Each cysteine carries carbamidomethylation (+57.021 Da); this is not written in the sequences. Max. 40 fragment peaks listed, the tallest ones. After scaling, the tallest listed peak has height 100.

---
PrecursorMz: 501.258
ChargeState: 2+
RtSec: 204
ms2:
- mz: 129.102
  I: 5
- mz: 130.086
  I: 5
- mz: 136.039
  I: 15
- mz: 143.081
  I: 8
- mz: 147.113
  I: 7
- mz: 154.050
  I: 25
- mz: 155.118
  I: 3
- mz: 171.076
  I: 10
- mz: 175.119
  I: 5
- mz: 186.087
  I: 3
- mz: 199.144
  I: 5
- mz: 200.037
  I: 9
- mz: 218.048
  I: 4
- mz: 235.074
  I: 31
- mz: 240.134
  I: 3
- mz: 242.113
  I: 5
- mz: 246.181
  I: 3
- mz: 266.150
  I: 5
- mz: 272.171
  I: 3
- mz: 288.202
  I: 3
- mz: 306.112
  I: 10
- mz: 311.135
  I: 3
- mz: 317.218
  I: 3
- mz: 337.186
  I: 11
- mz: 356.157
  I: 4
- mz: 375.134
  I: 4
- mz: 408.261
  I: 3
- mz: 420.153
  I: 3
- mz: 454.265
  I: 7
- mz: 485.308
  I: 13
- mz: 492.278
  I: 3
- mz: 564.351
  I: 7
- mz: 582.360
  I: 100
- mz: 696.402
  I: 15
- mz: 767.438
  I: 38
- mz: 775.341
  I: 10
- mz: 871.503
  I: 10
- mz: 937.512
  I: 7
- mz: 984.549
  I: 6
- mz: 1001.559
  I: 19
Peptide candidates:
1. SM(+15.99)ANPPAAVK, near certain, 99%
Modified residues: oxidation on M2 | Formula: C42H72N12O14S | Theoretical neutral mass: 1000.5012 Da | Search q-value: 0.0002 | Precursor neutral mass: 1000.501 Da
Interpreted peaks: y1-H2O+ = 129.10; y1-NH3+ = 130.09; int. AA = 143.08; y1+ = 147.11; b2-CH4SO+ = 171.08; int. AN = 186.09; b2+ = 235.07; int. PAA = 240.13; b3-CH4SO+ = 242.11; y2+ = 246.18; int. PPA = 266.15; b3+ = 306.11; y3+ = 317.22; int. PPAA = 337.19; b4-CH4SO+ = 356.16; b4+ = 420.15; y5+ = 485.31; y6+ = 582.36; y7+ = 696.40; y8+ = 767.44

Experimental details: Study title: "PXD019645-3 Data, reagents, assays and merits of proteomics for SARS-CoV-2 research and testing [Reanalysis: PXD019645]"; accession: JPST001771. Sample conditions: material: cells. Digestion of the proteins employed trypsin. MS/MS acquired on Orbitrap Fusion Lumos.